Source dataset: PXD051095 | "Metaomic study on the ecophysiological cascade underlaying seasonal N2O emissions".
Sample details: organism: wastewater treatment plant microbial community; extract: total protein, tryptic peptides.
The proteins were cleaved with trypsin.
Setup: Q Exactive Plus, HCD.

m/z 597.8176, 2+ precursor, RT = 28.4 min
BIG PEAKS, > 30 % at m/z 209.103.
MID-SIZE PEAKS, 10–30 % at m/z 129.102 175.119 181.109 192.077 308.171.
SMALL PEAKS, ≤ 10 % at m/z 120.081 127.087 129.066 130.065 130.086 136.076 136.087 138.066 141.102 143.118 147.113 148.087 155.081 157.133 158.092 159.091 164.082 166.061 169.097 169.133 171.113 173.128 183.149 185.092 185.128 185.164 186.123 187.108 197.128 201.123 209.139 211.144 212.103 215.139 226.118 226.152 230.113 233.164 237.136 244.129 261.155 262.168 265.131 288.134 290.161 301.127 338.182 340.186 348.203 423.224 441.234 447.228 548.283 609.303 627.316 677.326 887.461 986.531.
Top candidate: AHVPLETWNK
Probability: 0.99
Mods: none
Chemical formula: C55H83N15O15
Bond coverage: 6 of 9
Measured neutral mass: 1193.621 Da
What each peak is: 147.113 y(1), 261.155 y(2), 548.283 y(4), 677.326 y(5), 887.461 y(7), 986.531 y(8), 209.103 b(2), 308.171 b(3), 129.102 y(1)-H2O, 130.086 y(1)-NH3, 244.129 y(2)-NH3, 290.161 b(3)-H2O, 181.109 a(2), 169.133 int VP-CO, 183.149 int PL-CO, 197.128 int VP, 209.139 int HV-CO, 211.144 int PL, 237.136 int HV, 288.134 int TW, 301.127 int WN, 340.186 int PLE, 441.234 int PLET, 627.316 int PLETW, 159.091 Imm-W